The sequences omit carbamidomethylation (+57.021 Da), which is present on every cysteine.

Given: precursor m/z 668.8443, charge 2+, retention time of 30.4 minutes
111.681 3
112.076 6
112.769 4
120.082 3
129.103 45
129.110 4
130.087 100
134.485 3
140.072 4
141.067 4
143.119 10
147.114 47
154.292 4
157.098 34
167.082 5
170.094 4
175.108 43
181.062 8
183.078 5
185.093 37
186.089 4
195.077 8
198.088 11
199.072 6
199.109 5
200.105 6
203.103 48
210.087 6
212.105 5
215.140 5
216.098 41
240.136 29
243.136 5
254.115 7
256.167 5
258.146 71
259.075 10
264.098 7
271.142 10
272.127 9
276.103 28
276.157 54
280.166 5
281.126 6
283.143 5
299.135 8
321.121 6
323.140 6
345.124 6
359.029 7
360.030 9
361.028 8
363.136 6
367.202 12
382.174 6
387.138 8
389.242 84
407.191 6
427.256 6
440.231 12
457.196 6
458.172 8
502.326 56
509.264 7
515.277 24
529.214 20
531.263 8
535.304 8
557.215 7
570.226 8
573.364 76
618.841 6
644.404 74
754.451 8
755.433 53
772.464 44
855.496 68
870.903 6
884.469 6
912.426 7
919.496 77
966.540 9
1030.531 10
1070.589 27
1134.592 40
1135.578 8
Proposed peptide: TTSQM[Oxidation]QAALLEK
Reliability: almost certain, 99%
Modified residues: oxidation on M5 | Precursor error: +2.7 ppm | Species: Homo sapiens | Observed mass: 1335.674 Da | Order taken from the database: S3-Q4
Fragment ions: {"129.103": "y(1)-H2O+", "130.087": "y(1)-NH3+", "147.114": "y(1)+", "175.108": "a(2)+", "185.093": "b(2)-H2O+", "198.088": "internal SQ-H2O", "200.105": "internal QA", "203.103": "b(2)+", "215.140": "internal LE-CO", "216.098": "internal SQ", "243.136": "internal LE", "256.167": "internal AAL", "258.146": "y(2)-H2O+", "271.142": "internal QAA", "272.127": "b(3)-H2O+", "276.103": "internal QM[Oxidation]", "276.157": "y(2)+", "345.124": "internal SQM[Oxidation]-H2O", "363.136": "internal SQM[Oxidation]", "389.242": "y(3)+", "427.256": "internal ALLE", "502.326": "y(4)+", "515.277": "y(9)-H2O++", "573.364": "y(5)+", "644.404": "y(6)+", "754.451": "y(7)-H2O+", "755.433": "y(7)-NH3+", "772.464": "y(7)+", "855.496": "y(8)-CH4SO+", "919.496": "y(8)+", "1030.531": "y(9)-NH3+", "1070.589": "y(10)-CH4SO+", "1134.592": "y(10)+"}

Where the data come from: Taxonomy: Homo sapiens. Fragmentation by HCD.